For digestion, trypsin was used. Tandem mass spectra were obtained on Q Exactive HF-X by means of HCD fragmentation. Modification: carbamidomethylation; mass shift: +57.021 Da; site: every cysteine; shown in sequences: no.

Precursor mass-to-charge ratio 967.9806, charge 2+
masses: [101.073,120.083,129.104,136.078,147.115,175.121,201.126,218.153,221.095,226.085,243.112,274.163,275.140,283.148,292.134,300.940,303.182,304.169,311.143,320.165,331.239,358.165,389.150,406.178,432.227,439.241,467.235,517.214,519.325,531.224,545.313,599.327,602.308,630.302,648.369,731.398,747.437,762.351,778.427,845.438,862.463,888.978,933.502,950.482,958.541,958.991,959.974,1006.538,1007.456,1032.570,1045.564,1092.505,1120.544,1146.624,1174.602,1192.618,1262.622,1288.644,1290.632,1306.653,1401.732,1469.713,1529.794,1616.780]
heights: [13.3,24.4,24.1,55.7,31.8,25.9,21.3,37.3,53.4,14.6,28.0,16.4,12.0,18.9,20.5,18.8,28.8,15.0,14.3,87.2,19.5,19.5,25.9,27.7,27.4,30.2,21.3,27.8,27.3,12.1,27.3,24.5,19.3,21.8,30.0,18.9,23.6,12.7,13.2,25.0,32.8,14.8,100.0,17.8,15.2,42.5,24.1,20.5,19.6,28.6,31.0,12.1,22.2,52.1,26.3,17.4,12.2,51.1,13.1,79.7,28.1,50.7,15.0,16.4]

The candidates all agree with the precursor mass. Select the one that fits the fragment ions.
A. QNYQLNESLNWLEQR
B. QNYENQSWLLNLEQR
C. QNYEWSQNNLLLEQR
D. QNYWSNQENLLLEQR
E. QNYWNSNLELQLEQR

Option A. Matched b and y ions: 11 for A, 7 for B, 7 for C, 7 for D and 7 for E.

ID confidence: highly likely, 90%
Peak assignments: 101.073 -> a1, 136.078 -> Imm-Y, 175.121 -> y1, 226.085 -> b2-NH3, 243.112 -> b2, 303.182 -> y2, 389.150 -> b3-NH3, 406.178 -> b3, 432.227 -> y3, 517.214 -> b4-NH3, 545.313 -> y4, 630.302 -> b5-NH3, 731.398 -> y5, 845.438 -> y6, 1045.564 -> y8, 1174.602 -> y9, 1288.644 -> y10, 1401.732 -> y11, 1529.794 -> y12